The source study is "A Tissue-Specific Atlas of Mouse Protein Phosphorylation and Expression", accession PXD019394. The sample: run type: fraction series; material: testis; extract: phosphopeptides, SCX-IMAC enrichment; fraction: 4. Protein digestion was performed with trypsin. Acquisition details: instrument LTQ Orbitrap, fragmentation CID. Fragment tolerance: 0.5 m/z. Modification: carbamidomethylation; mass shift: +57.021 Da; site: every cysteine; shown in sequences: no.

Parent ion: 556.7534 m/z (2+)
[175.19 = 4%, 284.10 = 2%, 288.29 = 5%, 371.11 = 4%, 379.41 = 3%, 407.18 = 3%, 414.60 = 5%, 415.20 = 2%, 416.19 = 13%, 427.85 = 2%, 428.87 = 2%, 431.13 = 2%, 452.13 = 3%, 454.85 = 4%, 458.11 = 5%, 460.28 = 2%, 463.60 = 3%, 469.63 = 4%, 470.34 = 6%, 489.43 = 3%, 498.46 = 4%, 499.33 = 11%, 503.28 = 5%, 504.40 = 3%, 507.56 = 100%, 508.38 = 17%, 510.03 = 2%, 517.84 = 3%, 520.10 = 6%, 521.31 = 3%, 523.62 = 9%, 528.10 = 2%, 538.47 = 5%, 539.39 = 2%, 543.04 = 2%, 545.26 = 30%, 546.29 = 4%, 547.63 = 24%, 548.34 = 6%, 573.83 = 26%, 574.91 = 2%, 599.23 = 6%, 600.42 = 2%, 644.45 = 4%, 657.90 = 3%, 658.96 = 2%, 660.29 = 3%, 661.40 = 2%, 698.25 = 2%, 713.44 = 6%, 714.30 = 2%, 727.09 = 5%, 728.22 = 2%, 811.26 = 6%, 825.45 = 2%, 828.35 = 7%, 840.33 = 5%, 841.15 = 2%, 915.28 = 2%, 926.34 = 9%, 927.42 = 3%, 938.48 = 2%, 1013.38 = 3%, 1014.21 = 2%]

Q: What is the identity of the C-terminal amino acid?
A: R = arginine.

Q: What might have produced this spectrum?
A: VSDS[Phospho]VEQLR
ID confidence: high
Close rivals: none found

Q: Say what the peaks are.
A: 175.19 y1 | 288.29 y2 | 416.19 y3 | 545.26 y4 | 644.45 y5 | 811.26 y6 | 926.34 y7 | 463.60 y7++ | 1013.38 y8 | 938.48 b8 | 713.44 y6-H3PO4 | 828.35 y7-H3PO4 | 284.10 b3-H2O | 371.11 b4-H3PO4 | 599.23 b6-H3PO4 | 840.33 b8-H3PO4 | 507.56 prec-H3PO4++ | 547.63 prec-H2O++ | 546.29 y4 13C | 600.42 b6-H3PO4 13C | 714.30 y6-H3PO4 13C | 841.15 b8-H3PO4 13C | 927.42 y7 13C

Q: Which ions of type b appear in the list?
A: b8.